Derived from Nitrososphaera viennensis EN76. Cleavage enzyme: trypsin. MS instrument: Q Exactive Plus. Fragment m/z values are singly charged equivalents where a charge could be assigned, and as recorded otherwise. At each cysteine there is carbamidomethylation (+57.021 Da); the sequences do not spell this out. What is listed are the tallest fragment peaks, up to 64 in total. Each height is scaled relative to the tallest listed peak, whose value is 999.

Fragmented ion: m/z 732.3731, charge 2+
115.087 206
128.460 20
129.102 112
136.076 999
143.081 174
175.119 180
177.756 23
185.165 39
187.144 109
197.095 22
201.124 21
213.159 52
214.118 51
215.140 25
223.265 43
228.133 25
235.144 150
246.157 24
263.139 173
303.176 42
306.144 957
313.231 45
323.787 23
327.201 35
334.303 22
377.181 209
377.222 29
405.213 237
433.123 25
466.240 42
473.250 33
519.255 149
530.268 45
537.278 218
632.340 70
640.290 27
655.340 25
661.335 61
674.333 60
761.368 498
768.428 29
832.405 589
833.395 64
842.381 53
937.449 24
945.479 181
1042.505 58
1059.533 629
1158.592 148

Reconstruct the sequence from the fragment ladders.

The precursor at m/z 732.3731 with charge 2+ has a neutral mass of 1462.732 Da.

y series from the C-terminal end, starting value H2O + H+ (19.018):
y1 175.119: +156.101 = R
y2 303.176: +128.057 = Q
y3 466.240: +163.064 = Y
y4 537.278: +71.038 = A
y5 674.333: +137.055 = H
y6 761.368: +87.035 = S
y7 832.405: +71.037 = A
y9 1059.533: +227.128 = a mass that would fit A + R, or L/I + N, or Q + V
y10 1158.592: +99.059 = V
MH+ - last y ion: 305.15 = a stretch that the mass alone does not identify

Series: b; read from: N-terminus; start: a proton (1.007):
b? 143.081: +142.074 = tentatively A + A
b? 306.144: +163.063 = Y
b? 405.213: +99.069 = V
b? 519.255: +114.042 = N
b? 632.340: +113.085 = L/I

Sequence with mass gaps: <gap 142.074>YVNLASHAYQR. Each L may be isoleucine.

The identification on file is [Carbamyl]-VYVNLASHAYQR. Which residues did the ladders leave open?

142.074 Da is [Carbamyl]-V, whose residues add up to 142.074.
The peptide's calculated mass is 1462.732 Da.

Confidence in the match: 0.90
Fragment ions:
immonium Y 136.076
b2 306.144
y9 1059.533
y7 832.405
y6 761.368
b3 405.213
y4 537.278
internal-YVN 377.181
a1 115.087
y1 175.119
b1 143.081
internal-YV 263.139
internal-YV-CO 235.144
b4 519.255
y10 1158.592
b5 632.340
y11²⁺ 661.335
y5 674.333
y9-NH3 1042.505
internal-VN 214.118
y9²⁺ 530.268
y3 466.240
y2 303.176
internal-VNL 327.201
y8²⁺ 473.250
a3 377.222
internal-NL 228.133